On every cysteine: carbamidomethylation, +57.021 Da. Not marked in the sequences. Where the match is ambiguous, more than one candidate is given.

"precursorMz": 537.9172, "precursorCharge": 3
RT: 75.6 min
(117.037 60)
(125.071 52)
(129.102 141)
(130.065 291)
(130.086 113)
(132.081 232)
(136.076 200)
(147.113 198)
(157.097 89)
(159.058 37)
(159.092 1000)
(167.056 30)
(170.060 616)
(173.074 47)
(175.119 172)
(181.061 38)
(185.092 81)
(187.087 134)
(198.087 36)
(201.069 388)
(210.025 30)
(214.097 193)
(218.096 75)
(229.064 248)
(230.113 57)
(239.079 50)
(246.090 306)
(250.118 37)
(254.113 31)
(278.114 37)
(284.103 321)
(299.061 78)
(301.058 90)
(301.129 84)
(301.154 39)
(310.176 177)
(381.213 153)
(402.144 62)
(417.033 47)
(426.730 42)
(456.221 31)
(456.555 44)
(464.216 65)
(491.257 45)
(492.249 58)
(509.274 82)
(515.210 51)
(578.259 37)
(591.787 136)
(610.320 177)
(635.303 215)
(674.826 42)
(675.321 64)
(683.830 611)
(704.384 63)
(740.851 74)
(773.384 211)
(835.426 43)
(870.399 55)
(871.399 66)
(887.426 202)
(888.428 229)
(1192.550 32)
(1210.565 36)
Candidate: MNPSSNEMGSVFRR
How sure: 0.99
PTMs: none; Elemental formula: C65H106N22O22S2; Precursor error: +0.3 ppm; Share of listed intensity explained: 25%; Bond coverage: 6 of 13; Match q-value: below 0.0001; Order taken from the database: S5-E7, M8-R13
Matched peaks:
ion	m/z
y1 +R	175.119
y7^2	426.730
y10^2 +SNE	591.787
y11^2 +S	635.303
y12^2 +P	683.830
y12^3	456.221
y13^2 +N	740.851
b2 +MN	246.090
y6-NH3	704.384
y7-NH3	835.426
y12-H2O^2	674.826
y12-NH3^2	675.321
b2-NH3	229.064
a2	218.096
int PSSNE	515.210
y12^3 iso1	456.555
Apparently also in the isolation window: WNYTQAYK [z=2] - y1 147.113, b2 301.129, y2 310.176, y3 381.213, y4 509.274, y5 610.320, y6 773.384, y7 887.426

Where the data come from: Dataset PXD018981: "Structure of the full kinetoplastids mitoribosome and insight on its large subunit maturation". Organisms in this study: Leishmania tarentolae and Trypanosoma cruzi cruzi. Proteins were subjected to digestion with trypsin. Fragmentation by HCD; spectra measured on Q Exactive.